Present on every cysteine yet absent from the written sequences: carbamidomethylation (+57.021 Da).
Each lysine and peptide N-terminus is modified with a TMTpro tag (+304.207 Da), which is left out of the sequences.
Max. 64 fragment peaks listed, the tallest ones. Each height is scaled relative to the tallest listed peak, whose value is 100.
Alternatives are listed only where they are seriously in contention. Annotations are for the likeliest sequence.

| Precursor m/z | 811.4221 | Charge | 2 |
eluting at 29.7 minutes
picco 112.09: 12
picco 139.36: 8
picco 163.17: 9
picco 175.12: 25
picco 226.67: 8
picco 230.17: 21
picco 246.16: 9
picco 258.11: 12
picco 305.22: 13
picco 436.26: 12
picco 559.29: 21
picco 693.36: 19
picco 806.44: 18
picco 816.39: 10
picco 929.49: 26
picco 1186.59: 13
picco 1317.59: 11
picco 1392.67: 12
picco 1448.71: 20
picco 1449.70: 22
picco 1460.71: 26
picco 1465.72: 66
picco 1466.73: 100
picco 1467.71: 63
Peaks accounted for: y1 = 175.12, y2 = 246.16, y5 = 559.29, y7 = 816.39, y8 = 929.49, y10 = 1186.59, b1 = 436.26, b3 = 693.36, b4 = 806.44, imm. R-NH3 = 112.09, cleaved tag = 305.22
Match: MQELQEAQNAR
Estimated confidence: 0.99
Other possibilities: -
Modifications: only the fixed ones
Molecular formula: C60[13C]7H113N19[15N]2O23S
Calculated monoisotopic mass: 1620.8214 Da
Precursor mass error: +5.1 ppm
Intensity explained: 32%
Cleavages seen: 6 of 10
Protein's organism: Mus musculus
Observed mass: 1620.830 Da
Residues whose order the peaks leave open: Q2-E3, Q5-E6, A7-N9

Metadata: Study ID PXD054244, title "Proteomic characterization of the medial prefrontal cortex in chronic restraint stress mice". Biological source: Mus musculus. The sample: material: medial prefrontal cortex. Enzyme: trypsin. The mass spectrometer was Orbitrap Fusion Lumos.